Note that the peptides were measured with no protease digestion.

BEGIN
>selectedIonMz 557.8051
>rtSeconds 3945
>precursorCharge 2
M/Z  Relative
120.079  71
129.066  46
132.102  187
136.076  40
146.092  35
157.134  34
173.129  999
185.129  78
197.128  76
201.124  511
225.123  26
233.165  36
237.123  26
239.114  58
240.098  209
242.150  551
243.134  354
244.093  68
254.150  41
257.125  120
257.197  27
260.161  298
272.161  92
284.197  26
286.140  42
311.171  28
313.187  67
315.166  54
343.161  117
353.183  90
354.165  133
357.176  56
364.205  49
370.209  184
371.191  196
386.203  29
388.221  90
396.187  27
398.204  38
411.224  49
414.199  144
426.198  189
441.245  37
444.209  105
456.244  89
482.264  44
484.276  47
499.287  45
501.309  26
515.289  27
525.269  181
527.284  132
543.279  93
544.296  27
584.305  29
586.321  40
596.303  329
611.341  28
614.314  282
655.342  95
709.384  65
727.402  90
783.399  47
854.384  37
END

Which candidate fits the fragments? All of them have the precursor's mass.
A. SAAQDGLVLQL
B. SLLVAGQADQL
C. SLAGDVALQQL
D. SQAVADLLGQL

(C)
In terms of matched b and y ions, the counts are 2 for A, 3 for B, 10 for C and 3 for D.

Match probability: 99%
Assignments:
a2 173.129
y2-H2O 242.150
b2 201.124
y2-NH3 243.134
b7-H2O 596.303
y2 260.161
b7 614.314
y3-NH3 371.191
b5-H2O 426.198
y1 132.102
y3-H2O 370.209
b6-H2O 525.269
int QQ 257.125
int AGDV 343.161
b5 444.209
b6 543.279
b3 272.161
y3 388.221
b8 727.402
int LA 185.129
int AGD 244.093
int ALQ 313.187
b8-H2O 709.384
int LAGD 357.176
y4-NH3 484.276
int AG 129.066
int DVA 286.140
b3-H2O 254.150
a7 586.321
int ALQQ 441.245
int LA-CO 157.134
b4-H2O 311.171
y4 501.309
int VAL 284.197